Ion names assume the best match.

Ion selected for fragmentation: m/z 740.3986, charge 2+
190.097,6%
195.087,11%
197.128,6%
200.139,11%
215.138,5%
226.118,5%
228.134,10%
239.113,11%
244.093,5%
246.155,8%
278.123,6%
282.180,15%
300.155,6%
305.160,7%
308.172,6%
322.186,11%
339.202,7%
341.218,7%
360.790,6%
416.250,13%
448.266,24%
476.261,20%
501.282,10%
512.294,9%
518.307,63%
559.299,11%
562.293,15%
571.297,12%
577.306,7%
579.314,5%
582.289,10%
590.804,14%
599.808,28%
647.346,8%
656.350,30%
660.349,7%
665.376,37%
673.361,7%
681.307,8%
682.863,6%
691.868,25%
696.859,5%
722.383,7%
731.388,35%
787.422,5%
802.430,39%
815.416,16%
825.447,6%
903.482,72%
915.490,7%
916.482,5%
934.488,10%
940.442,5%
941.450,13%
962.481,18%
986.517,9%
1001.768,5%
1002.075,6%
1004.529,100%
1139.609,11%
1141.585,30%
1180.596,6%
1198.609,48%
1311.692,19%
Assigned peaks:
mz,ion
322.186,y2 +FR
518.307,y4 +PV
665.376,y5 +F
802.430,y6 +H
903.482,y7 +T
1004.529,y8 +T
1141.585,y9 +H
571.297,y9^2
1198.609,y10 +G
599.808,y10^2
1311.692,y11 +L
656.350,y11^2
691.868,y12^2 +A
282.180,b3 +PAL
339.202,b4 +G
476.261,b5 +H
577.306,b6 +T
815.416,b8 +TH
962.481,b9 +F
305.160,y2-17
501.282,y4-17
986.517,y8-18
562.293,y9-18^2
1180.596,y10-18
590.804,y10-18^2
647.346,y11-18^2
682.863,y12-18^2
559.299,b6-18
660.349,b7-18
448.266,a5
787.422,a8
934.488,a9
731.388,p-18^2
195.087,internal GH
197.128,internal PV
239.113,internal HT
308.172,internal LGH
Best hit: PALGHTTHFPVFR
Confidence in the match: near certain
Mods: none | Molecular formula: C70H102N20O16 | Theoretical neutral mass: 1478.7783 Da | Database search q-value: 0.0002 | Protein: L-cysteine S-thiosulfotransferase subunit SoxA (soxA, Q8KDM7) | Residues: 219-231 | Protein's organism: Chlorobaculum tepidum | Neutral mass: 1478.783 Da

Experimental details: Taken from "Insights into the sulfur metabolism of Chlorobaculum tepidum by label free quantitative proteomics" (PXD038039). In terms of species, the sample is from Chlorobaculum tepidum TLS. The sample: material: whole cell lysate; time: 40 hours post incubation. The digestion used trypsin. Fragmentation mode: HCD.